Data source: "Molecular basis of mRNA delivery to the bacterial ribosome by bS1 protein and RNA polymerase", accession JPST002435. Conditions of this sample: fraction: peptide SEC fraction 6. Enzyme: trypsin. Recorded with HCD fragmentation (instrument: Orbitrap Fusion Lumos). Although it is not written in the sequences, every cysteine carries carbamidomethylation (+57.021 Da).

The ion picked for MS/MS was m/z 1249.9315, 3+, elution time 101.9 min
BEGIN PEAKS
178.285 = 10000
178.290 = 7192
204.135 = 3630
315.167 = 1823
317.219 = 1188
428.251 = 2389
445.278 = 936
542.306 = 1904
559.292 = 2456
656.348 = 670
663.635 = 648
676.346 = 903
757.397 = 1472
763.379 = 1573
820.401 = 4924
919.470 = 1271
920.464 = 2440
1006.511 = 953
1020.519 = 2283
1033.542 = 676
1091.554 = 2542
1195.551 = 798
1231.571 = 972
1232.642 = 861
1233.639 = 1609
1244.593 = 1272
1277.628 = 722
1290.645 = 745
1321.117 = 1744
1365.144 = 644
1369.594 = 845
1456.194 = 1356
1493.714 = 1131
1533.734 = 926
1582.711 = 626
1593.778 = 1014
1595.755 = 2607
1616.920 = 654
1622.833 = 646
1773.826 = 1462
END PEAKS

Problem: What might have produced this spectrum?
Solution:
1. NTVLMPSYVNIGAYVDEGTMVDTWATVGSCAQIGK - 99%

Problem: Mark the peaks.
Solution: {"820.401": "y_8", "204.135": "y_2", "1091.554": "y_11", "559.292": "b_5", "428.251": "b_4", "1020.519": "y_10", "315.167": "b_3", "763.379": "y_7", "919.470": "y_9", "317.219": "y_3", "1493.714": "y_14", "445.278": "y_4", "676.346": "y_6", "1232.642": "b_11", "1277.628": "y_12", "656.348": "b_6", "1622.833": "b_15"}

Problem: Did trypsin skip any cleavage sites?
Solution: No site was missed.

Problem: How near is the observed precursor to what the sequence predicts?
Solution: Calculated m/z 1249.9283 implies an error of +2.6 ppm.

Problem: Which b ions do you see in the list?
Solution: b3, b4, b5, b6, b11 and b15.